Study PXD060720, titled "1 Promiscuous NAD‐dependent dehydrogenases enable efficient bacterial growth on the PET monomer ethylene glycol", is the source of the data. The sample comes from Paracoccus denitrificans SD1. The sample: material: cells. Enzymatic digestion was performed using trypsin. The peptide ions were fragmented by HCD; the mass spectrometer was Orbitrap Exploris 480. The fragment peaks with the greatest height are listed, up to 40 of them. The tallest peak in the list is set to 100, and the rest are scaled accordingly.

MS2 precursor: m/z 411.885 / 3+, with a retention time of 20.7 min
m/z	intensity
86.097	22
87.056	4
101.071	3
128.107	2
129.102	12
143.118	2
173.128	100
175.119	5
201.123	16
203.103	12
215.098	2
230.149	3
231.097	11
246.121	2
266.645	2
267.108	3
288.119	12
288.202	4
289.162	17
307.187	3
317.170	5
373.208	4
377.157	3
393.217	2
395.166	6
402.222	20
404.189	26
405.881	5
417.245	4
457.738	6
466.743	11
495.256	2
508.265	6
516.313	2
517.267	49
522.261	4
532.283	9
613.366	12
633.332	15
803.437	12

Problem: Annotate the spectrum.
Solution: 175.119 [y1], 289.162 [y3], 404.189 [y4], 532.283 [y5], 266.645 [y5(2+)], 633.332 [y6], 317.170 [y6(2+)], 803.437 [y8], 402.222 [y8(2+)], 466.743 [y9(2+)], 517.267 [y10(2+)], 201.123 [b2], 393.217 [y8-H2O(2+)], 457.738 [y9-H2O(2+)], 508.265 [y10-H2O(2+)], 173.128 [a2], 405.881 [p-H2O(3+)], 203.103 [int. TE-CO], 230.149 [int. TK], 231.097 [int. TE], 288.119 [int. TEG], 86.097 [imm(L/I)]

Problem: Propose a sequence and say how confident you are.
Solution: SLTEGLTKN(deam)GGR (almost certain)